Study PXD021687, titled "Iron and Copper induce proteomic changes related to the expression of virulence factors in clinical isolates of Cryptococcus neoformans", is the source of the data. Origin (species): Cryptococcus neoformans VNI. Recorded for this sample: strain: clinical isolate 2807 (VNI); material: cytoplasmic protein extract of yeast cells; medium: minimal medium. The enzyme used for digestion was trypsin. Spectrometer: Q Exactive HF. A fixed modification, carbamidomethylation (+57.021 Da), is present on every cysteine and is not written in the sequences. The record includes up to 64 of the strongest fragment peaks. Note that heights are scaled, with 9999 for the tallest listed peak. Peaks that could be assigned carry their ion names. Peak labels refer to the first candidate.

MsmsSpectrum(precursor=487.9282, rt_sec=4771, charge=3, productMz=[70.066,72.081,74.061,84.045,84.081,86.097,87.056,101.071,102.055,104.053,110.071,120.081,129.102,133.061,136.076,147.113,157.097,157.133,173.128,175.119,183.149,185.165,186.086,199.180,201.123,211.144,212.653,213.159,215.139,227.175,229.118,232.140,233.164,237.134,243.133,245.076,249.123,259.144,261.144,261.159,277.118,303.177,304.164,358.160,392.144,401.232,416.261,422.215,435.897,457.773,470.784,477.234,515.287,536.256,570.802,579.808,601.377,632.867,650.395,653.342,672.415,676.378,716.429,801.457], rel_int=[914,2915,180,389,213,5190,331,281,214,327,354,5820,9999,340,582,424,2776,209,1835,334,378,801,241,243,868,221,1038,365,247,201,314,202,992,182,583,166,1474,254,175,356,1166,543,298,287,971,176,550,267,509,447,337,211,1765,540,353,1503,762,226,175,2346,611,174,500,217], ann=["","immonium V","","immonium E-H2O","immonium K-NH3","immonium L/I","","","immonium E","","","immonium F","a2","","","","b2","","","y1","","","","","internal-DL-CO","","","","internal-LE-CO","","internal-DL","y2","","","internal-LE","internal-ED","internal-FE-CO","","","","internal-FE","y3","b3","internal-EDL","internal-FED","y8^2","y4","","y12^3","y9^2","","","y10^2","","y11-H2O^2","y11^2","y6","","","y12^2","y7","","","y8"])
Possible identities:
1. GVFEDLEAGKIAGR - near certain, 99%
Protein: alcohol dehydrogenase (CNAG_07745, J9VTL4)
Position in protein: 401-414
Taxon: Cryptococcus neoformans
Neutral mass: 1460.763 Da